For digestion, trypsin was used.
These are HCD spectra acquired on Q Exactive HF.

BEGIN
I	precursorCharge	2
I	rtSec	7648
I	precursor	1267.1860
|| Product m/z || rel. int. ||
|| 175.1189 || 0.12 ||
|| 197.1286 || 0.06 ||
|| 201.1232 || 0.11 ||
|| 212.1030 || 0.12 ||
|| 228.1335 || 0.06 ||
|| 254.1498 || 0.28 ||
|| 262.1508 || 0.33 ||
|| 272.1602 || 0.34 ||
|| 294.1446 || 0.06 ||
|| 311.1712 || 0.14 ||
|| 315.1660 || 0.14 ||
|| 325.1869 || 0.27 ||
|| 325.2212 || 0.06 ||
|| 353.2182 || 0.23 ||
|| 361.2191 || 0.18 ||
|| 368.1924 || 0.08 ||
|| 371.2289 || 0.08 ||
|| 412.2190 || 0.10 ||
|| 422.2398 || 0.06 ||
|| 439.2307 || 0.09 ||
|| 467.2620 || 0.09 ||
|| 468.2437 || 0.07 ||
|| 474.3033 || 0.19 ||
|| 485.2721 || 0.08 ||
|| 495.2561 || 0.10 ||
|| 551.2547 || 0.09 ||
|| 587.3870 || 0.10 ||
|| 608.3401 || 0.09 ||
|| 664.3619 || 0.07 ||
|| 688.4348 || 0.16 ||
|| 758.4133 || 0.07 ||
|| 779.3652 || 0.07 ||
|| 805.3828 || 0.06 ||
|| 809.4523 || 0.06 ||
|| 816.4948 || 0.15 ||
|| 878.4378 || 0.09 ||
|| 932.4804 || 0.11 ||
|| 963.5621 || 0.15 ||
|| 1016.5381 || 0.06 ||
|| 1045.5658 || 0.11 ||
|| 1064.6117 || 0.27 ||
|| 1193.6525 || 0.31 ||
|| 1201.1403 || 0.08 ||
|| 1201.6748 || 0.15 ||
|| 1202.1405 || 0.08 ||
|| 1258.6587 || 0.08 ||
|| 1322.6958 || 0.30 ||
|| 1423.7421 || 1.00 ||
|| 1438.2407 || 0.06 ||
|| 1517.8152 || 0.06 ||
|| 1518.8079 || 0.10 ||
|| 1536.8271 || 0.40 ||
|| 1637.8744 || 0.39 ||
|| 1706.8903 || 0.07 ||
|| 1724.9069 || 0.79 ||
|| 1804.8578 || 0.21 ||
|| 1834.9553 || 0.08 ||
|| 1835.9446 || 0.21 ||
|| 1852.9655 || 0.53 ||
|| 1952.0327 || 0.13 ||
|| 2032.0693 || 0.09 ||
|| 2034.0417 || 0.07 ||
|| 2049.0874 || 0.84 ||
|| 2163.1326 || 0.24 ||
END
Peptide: GVTVQPVQSTITEETFQTLLVSR
Probability correct: 90%
Mods: none
Monoisotopic mass: 2532.3435 Da
Intensity explained: 71%
Measured neutral mass: 2532.357 Da
Order taken from the database: G1-Q5
Annotation: 175.1189 y1, 197.1286 int PV, 201.1232 int VT, 228.1335 int VQ, 262.1508 y2, 315.1660 int VQS, 325.1869 int VQP, 361.2191 y3, 412.2190 int PVQS, 467.2620 b5-H2O, 468.2437 b5-NH3, 474.3033 y4, 485.2721 b5, 587.3870 y5, 664.3619 b7-NH3, 688.4348 y6, 809.4523 b8, 816.4948 y7, 963.5621 y8, 1016.5381 y18-NH3^2, 1064.6117 y9, 1193.6525 y10, 1258.6587 precursor-NH3^2, 1322.6958 y11, 1423.7421 y12, 1518.8079 y13-H2O, 1536.8271 y13, 1637.8744 y14, 1706.8903 y15-H2O, 1724.9069 y15, 1834.9553 y16-H2O, 1835.9446 y16-NH3, 1852.9655 y16, 1952.0327 y17, 2032.0693 y18-NH3, 2049.0874 y18